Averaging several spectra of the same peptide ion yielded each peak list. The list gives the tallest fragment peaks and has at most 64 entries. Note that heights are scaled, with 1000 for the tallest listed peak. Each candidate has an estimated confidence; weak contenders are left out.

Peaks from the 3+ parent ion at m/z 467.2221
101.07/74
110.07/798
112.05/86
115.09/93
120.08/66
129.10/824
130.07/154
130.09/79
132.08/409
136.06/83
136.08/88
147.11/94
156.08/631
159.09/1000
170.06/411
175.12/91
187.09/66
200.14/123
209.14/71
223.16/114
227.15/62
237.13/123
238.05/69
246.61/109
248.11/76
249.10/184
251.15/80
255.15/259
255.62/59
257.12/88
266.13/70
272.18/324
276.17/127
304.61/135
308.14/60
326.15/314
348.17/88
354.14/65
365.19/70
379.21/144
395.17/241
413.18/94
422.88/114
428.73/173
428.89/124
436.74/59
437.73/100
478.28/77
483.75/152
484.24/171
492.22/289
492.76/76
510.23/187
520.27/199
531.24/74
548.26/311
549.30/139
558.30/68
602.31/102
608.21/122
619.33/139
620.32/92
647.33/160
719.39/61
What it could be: {"WLQHVKPS[Phospho]STH": "45%", "WLQHVKPSS[Phospho]TH": "40%", "WLQHVKPSST[Phospho]H": "10%"}
The site of the modification is ambiguous.
Protein match: Histidine/lysine/arginine/ornithine transport system permease protein HisM (hisM, P0AEU3) | Residues: 228-238 | Species: Escherichia coli
Peak identities (first sequence):
- 159.09: immonium W
- 110.07: immonium H
- 156.08: y1
- 272.18: a2
- 326.15: y3-H2O
- 548.26: b4-NH3
- 492.22: int(VKPS[Phospho])
- 510.23: y5-H3PO4
- 647.33: b5-NH3
- 379.21: int(LQH)
- 304.61: y5(2+)
- 608.21: y5
- 437.73: y8-H3PO4(2+)
- 413.18: y4-H3PO4
- 257.12: y2
- 478.28: int(LQHV)
- 101.07: immonium Q
- 365.19: int(QHV)
- 558.30: y10-H3PO4(2+)
- 436.74: b7-NH3(2+)
- 255.62: y5-H3PO4(2+)

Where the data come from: In terms of species, the sample is from Escherichia coli. Peptides were fragmented with HCD.